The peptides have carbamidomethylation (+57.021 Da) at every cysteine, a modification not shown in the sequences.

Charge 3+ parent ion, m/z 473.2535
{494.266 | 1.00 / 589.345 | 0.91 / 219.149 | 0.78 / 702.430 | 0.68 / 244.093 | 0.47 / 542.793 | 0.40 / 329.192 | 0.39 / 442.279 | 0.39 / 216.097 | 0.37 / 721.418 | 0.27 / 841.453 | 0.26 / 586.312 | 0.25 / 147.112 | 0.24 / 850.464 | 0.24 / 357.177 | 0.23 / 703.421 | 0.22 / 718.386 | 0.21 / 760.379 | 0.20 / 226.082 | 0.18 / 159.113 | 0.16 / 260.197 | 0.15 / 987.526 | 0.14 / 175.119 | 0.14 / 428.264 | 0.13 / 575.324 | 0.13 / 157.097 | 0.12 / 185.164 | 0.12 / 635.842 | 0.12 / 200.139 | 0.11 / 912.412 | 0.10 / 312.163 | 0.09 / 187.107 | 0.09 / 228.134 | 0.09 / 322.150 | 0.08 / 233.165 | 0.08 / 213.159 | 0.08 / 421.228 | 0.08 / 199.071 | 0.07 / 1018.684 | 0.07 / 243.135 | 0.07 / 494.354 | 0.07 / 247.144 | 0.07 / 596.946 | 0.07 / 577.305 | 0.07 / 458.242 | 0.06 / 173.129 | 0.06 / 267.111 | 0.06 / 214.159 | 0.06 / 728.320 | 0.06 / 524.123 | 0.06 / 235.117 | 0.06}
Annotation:
147.112 y1 +K
260.197 y2 +L
721.418 y7
850.464 y8 +E
987.526 y9 +H
494.266 y9++
542.793 y10++ +P
586.312 y11++ +S
635.842 y12++ +V
247.144 b2 +FV
577.305 y11-H2O++
219.149 a2
322.150 SPH internal
Ranking:
#1 FVSPHEGFSGILK	secure, 99%
Molecular formula: C67H100N16O18; Calculated monoisotopic mass: 1416.7402 Da; Mass error: -1.0 ppm; Intensity explained: 36%; Backbone bonds with an ion: 8 of 12
Probable co-eluting peptide: NELFLPGR, 2+, precursor 473.26. Ions: y1 175.119, b2 244.093, y3 329.192, b3 357.177, y4 442.279, y5 589.345, y6 702.430

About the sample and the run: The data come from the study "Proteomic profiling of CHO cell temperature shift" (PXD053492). Biological source: Cricetulus griseus. Conditions of this sample: strain: CHO-K1 (monoclonal antibody producing); material: cells; medium: SFM-II; treatment: temperature shift to 31 °C. The digestion used trypsin. These are HCD spectra acquired on Orbitrap Eclipse.